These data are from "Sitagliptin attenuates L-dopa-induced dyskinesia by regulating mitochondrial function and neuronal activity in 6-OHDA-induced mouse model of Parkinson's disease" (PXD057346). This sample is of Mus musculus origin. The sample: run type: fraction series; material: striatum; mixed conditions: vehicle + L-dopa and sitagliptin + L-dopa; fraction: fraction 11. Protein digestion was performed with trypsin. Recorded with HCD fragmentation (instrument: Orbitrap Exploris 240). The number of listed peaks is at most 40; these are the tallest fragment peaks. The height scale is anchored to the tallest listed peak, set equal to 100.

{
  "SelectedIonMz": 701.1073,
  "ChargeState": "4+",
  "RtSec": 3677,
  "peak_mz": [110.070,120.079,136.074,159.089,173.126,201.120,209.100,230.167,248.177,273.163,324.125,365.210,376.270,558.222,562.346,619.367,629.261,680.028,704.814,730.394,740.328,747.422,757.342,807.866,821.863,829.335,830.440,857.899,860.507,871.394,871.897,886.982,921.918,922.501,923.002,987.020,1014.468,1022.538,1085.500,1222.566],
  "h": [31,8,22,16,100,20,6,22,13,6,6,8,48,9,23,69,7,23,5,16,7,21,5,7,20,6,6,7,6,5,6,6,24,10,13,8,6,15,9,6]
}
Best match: TVYAGEHAEAIASREQEVLQGWK[+229.1629]
Conf.: confident
Modified residues: a TMT 6/10/11-plex tag on K23; Elemental formula: C121[13C]4H194N33[15N]O39; Monoisotopic mass: 2800.4347 Da; Mass error: -12.3 ppm; Matched intensity: 77%; Bond coverage: 12 of 22; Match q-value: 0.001; Source protein: Spectrin beta chain (Sptbn4, Q8VIE5); Residues: 1899-1921; Protein's organism: Mus musculus
Annotated peaks:
a2 173.126
y3 619.367
y1 376.270
immonium H 110.070
b17 2+ 921.918
y2 562.346
immonium Y 136.074
intact tag 230.167
y4 747.422
b2 201.120
y4-NH3 730.394
immonium W 159.089
y16 2+ 1022.538
y14 2+ M+1 923.002
y14 2+ 922.501
y15 2+ 987.020
b7-H2O 740.328
y2-NH3 2+ 273.163
internal HA 209.100
y5 860.507
y13 2+ 886.982
y12 2+ 830.440
internal GEH 324.125